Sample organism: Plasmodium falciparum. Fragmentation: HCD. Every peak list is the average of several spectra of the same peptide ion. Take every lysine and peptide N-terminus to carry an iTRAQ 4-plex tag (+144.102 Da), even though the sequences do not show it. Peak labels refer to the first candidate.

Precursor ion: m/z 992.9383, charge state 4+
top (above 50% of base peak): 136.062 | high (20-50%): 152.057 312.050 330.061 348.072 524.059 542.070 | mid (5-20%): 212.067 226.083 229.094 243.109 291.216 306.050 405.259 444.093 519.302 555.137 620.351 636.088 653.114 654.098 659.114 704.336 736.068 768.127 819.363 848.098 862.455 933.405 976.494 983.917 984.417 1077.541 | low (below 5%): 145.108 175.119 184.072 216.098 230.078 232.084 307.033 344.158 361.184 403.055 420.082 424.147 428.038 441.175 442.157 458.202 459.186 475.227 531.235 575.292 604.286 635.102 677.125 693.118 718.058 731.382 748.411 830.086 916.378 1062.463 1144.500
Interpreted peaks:
145.108 → whole tag
291.216 → y1
344.158 → internal NQT
361.184 → b2
405.259 → y2
458.202 → b3-NH3
459.186 → internal DNQT
475.227 → b3
519.302 → y3
620.351 → y4
704.336 → b5
731.382 → y5-NH3
748.411 → y5
819.363 → b6
862.455 → y6
916.378 → b7-NH3
933.405 → b7
976.494 → y7
1077.541 → y8
1144.500 → b9-H2O
Sequence: TDNQTDNQTNNQTDNQTDNQTNNQTNNQTNNK
Confidence: 0.90
Calculated monoisotopic mass: 3967.7240 Da
Backbone bonds with an ion: 13 of 31
Order not shown by the fragments: T1-D2, Q4-T5, Q8-Q24